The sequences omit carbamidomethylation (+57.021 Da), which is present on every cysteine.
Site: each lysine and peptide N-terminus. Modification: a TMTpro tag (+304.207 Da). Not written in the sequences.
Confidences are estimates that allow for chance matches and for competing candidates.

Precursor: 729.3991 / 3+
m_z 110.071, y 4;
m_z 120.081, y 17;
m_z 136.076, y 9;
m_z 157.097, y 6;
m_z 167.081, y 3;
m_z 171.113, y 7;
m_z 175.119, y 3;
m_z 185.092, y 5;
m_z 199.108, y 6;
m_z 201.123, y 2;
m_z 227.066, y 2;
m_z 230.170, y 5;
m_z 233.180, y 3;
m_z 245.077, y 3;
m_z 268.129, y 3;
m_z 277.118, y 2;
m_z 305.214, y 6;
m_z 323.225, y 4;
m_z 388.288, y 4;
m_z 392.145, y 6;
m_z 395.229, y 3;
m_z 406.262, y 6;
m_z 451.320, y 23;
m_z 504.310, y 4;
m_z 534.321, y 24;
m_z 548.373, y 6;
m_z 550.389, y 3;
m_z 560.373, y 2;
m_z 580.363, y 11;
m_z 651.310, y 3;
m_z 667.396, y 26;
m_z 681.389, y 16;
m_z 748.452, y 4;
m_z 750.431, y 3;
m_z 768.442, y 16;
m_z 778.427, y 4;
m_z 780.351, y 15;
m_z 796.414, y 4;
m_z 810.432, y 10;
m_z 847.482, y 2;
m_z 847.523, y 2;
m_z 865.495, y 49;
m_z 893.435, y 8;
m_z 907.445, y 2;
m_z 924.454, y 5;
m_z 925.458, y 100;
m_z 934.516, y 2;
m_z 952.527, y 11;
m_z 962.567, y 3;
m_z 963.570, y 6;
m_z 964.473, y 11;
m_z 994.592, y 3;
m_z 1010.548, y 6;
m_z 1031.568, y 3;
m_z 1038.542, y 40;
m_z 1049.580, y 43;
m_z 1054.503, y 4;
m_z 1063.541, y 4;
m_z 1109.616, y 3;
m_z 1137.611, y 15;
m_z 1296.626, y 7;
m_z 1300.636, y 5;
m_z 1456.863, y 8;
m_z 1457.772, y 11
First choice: TQFEDLVPSPTSEK
Reliability: 99%
Modified residues: only the fixed ones; Precursor error: -0.4 ppm; Intensity explained: 75%; Cleavages seen: 13 of 13
Peak identities: 451.320 (y1) | 580.363 (y2) | 667.396 (y3) | 768.442 (y4) | 865.495 (y5) | 952.527 (y6) | 1049.580 (y7) | 406.262 (b1) | 534.321 (b2) | 681.389 (b3) | 810.432 (b4) | 925.458 (b5) | 1038.542 (b6) | 1137.611 (b7) | 750.431 (y4-H2O) | 847.482 (y5-H2O) | 934.516 (y6-H2O) | 1031.568 (y7-H2O) | 907.445 (b5-H2O) | 1010.548 (a6) | 1109.616 (a7) | 157.097 (int. PS-CO) | 167.081 (int. PS-H2O) | 171.113 (int. PT-CO) | 185.092 (int. PS) | 199.108 (int. PT) | 227.066 (int. ED-H2O) | 245.077 (int. ED) | 277.118 (int. FE) | 392.145 (int. FED) | 120.081 (F immonium) | 305.214 (tag ion)

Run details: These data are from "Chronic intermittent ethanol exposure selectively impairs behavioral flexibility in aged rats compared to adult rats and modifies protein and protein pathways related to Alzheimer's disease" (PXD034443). organism=Rattus norvegicus. Experimental condition: material: hippocampus; time: aged (70 weeks old at start); tmt mix: ethanol gavage and water gavage rats; fraction: 24. Digestion of the proteins employed trypsin. Spectra from Q Exactive HF.